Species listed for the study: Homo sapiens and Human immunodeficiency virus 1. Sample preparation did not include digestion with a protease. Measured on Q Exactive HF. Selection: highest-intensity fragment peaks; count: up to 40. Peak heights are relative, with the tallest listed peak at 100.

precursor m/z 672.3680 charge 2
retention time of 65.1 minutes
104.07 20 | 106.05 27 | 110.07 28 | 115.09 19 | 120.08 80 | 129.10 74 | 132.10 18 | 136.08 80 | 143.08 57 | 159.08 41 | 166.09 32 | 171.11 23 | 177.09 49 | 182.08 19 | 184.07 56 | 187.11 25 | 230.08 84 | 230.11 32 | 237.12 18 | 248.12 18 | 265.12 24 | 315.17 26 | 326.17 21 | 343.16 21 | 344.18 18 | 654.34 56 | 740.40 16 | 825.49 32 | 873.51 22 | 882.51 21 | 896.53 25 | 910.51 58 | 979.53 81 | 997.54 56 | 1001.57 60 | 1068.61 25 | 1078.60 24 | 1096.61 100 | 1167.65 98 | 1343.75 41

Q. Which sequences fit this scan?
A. {"DGGLGALRGLSVAAS": "99%"}

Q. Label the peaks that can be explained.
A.
- y1+, 106.05
- internal AA-CO, 115.09
- internal AA, 143.08
- y2-H2O+, 159.08
- internal GL, 171.11
- y2+, 177.09
- internal SV, 187.11
- b3+, 230.08
- y3-H2O+, 230.11
- y3+, 248.12
- a4+, 315.17
- b4+, 343.16
- b8+, 740.40
- y9+, 873.51
- a10+, 882.51
- b10+, 910.51
- b11-H2O+, 979.53
- b11+, 997.54
- y11+, 1001.57
- a12+, 1068.61
- b12-H2O+, 1078.60
- b12+, 1096.61
- b13+, 1167.65

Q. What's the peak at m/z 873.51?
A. The m/z 873.51 peak is y9+, meaning the last 9 residues (LRGLSVAAS), charge 1+.

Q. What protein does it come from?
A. Sphingosine 1-phosphate receptor 4 (S1PR4, O95977, Homo sapiens), residues 43 to 57.

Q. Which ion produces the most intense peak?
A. Ion: b12+. m/z: 1096.61. Corresponds to the first 12 residues (DGGLGALRGLSV), charge 1+.